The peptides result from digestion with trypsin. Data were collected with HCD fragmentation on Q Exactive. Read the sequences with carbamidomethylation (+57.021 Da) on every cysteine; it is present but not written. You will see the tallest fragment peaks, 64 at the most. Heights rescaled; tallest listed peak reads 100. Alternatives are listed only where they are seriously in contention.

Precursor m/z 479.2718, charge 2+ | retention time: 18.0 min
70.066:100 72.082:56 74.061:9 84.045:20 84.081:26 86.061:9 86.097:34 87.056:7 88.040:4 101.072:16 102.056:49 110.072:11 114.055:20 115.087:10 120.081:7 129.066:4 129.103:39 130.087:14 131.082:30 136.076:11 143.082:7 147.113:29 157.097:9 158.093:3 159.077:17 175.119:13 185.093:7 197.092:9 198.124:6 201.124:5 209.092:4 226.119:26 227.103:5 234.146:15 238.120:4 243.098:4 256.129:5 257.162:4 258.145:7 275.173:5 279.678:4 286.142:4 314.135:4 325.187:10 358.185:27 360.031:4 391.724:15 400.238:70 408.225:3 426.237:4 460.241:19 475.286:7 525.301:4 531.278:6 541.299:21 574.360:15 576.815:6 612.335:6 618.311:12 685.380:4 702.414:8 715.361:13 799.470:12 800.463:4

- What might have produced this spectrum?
  SAPQVTVQK
Probability correct: 0.99
Other possibilities: none

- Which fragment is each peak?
  * 70.066 = immonium P
* 400.238 = y7++
* 72.082 = immonium V
* 129.103 = y1-H2O
* 131.082 = a2
* 147.113 = y1
* 226.119 = PQ internal
* 84.081 = immonium K-NH3
* 84.045 = immonium Q-NH3
* 159.077 = b2
* 101.072 = immonium Q
* 391.724 = y7-NH3++
* 574.360 = y5
* 130.087 = y1-NH3
* 799.470 = y7
* 325.187 = PQV internal
* 74.061 = immonium T
* 702.414 = y6
* 258.145 = y2-NH3
* 475.286 = y4
* 198.124 = PQ-CO internal
* 201.124 = VT internal
* 275.173 = y2
* 256.129 = b3
* 238.120 = b3-H2O
* 525.301 = PQVTV internal
* 257.162 = y2-H2O
* 426.237 = PQVT internal
* 685.380 = y6-NH3

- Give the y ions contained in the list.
  y1, y2, y4, y5, y6 and y7.

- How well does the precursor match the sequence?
  The m/z should be 479.2718 in theory, so the error is -0.1 ppm.

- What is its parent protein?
  E3 ubiquitin-protein ligase RNF135 (Rnf135, Q9CWS1), residues 110 to 118.

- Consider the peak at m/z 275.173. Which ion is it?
  The ion y2 accounts for m/z 275.173: the last 2 residues (QK), charge 1+.